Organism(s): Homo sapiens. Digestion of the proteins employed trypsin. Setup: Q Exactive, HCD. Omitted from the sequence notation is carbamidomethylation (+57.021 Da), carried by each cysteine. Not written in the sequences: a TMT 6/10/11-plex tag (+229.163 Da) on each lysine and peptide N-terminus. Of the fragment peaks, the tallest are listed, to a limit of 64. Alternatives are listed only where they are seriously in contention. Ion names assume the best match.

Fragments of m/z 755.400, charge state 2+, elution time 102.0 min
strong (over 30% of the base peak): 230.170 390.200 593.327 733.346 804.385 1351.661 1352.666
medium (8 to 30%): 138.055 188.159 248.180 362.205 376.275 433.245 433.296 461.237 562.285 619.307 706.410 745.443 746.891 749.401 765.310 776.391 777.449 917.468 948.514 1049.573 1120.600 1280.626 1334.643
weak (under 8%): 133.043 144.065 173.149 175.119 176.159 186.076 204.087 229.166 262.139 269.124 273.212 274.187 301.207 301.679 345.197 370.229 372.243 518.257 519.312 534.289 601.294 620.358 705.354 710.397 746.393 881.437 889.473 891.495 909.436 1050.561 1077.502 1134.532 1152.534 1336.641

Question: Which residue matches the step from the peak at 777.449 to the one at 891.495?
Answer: Observed 114.046, residue mass 114.043, matched to asparagine (N).

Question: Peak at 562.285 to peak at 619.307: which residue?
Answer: Observed difference: 57.022. Matching residue: glycine (G). Residue mass: 57.021.

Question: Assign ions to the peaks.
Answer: 376.28 y1, 433.30 y2, 593.33 y3, 706.41 y4, 777.45 y5, 891.50 y6, 948.51 y7, 1120.60 y9, 390.20 b1, 461.24 b2, 562.29 b3, 619.31 b4, 733.35 b5, 804.39 b6, 917.47 b7, 1077.50 b8, 1134.53 b9, 601.29 b4-H2O, 362.21 a1, 433.25 a2, 534.29 a3, 705.35 a5, 776.39 a6, 889.47 a7, 746.39 prec-H2O 2+, 746.89 prec-NH3 2+, 133.04 imm. C(cam), 230.17 intact tag

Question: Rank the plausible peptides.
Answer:
* CATGNALCGK - 0.99